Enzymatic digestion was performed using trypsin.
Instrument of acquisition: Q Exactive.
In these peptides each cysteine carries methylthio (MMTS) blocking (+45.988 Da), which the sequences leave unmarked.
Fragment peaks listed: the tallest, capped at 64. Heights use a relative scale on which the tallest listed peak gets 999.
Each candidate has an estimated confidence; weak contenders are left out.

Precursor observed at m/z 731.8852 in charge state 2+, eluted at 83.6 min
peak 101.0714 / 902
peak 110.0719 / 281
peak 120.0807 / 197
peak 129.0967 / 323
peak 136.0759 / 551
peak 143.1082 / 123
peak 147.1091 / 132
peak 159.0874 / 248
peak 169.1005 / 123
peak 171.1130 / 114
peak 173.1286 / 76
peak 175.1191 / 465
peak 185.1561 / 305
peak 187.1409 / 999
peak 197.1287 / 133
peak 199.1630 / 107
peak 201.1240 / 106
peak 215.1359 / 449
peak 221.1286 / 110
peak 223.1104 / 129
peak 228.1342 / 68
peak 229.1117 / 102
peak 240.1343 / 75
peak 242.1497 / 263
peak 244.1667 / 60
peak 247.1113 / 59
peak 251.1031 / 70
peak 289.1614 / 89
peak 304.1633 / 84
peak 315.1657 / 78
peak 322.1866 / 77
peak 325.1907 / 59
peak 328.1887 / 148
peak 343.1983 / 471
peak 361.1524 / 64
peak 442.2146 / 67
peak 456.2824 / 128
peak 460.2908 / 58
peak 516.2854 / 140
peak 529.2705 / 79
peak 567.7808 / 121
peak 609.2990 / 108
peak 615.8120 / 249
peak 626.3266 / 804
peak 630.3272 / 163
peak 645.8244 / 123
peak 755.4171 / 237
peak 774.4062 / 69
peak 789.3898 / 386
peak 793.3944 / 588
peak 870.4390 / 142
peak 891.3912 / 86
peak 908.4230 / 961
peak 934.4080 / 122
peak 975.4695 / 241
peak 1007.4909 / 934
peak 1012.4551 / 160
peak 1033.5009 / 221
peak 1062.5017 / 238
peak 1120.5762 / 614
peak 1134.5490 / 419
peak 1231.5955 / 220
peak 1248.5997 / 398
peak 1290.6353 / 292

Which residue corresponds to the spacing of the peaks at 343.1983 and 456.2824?
The match is leucine or isoleucine (L/I): gap 113.0841, residue mass 113.0841.

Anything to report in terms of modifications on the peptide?
Negative.

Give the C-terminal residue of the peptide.
Arginine [R].

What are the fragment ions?
y1 +R at 175.1191, y2 +N at 289.1614, y4 +NI at 516.2854, y5 +N at 630.3272, y6 +Y at 793.3944, y7 +D at 908.4230, y8 +V at 1007.4909, y9 +L at 1120.5762, b2 +TL at 215.1359, b3 +Q at 343.1983, b4 +L at 456.2824, y7-NH3 at 891.3912, y10-H2O++ at 615.8120, b2-H2O at 197.1287, b3-H2O at 325.1907, internal NI at 228.1342, internal LQ at 242.1497, Imm-Q at 101.0714, Imm-Y at 136.0759

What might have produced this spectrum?
TLQLVDYNNINR
Conf.: near certain, 99%
Probable second peptide in the scan: VLDASWYPPQER (2+), giving y2 at 304.1633, b3 at 328.1887, y4 at 529.2705, y5 at 626.3266, y6 at 789.3898, y7 at 975.4695, y8 at 1062.5017